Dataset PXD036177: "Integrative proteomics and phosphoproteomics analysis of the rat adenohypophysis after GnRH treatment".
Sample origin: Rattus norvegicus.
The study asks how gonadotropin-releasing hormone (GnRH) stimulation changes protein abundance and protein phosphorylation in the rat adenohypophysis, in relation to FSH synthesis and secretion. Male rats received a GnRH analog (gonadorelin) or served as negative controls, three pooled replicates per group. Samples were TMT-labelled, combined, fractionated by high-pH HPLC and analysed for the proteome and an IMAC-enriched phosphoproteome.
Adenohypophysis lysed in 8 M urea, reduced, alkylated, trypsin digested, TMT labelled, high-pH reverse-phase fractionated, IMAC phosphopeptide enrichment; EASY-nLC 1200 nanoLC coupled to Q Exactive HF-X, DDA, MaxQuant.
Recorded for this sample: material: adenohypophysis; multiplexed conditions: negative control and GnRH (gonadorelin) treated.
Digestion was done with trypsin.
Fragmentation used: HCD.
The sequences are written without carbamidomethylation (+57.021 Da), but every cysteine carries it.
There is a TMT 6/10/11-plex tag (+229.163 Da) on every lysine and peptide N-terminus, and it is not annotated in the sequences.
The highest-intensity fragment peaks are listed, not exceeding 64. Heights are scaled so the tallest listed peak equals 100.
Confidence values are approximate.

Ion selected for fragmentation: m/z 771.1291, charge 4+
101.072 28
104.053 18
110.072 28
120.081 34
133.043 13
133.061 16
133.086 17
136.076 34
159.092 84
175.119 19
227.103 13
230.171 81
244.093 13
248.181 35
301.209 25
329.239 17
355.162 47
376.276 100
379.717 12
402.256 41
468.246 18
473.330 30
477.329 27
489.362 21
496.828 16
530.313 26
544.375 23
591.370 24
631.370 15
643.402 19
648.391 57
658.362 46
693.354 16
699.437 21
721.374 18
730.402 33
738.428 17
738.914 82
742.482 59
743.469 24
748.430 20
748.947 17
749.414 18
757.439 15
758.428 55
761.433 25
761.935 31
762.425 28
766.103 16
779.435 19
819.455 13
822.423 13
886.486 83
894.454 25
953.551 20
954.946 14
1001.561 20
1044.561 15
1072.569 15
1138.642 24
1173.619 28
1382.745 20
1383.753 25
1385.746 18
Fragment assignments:
y1+ +K: 376.276
y2+ +T: 477.329
y3+ +N: 591.370
y4+ +G: 648.391
y5+ +M: 779.435
y6+ +D: 894.454
y14++: 954.946
b3+ +SVN: 530.313
b4+ +L: 643.402
b5+ +D: 758.428
b6+ +Q: 886.486
b7+ +W: 1072.569
b8+ +T: 1173.619
y4-NH3+: 631.370
y5-H2O+: 761.433
PEQ internal: 355.162
PEQI internal: 468.246
imm. Q: 101.072
imm. M: 104.053
imm. C(cam): 133.043
imm. W: 159.092
tag ion: 230.171
Assignment: SVNLDQWTPEQIQCMQDMGNTK
How sure: 0.99
Molecular formula: C124[13C]8H211N33[15N]2O43S3 | Calculated monoisotopic mass: 3080.4771 Da | Precursor error: +3.3 ppm | Intensity explained: 45% | Cleavages seen: 12 of 21 | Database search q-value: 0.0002 | From protein: Small ArfGAP 1 (Smap1, A0ABK0L9X6) | Protein positions: 174-195 | Taxon: Rattus norvegicus | Measured neutral mass: 3080.487 Da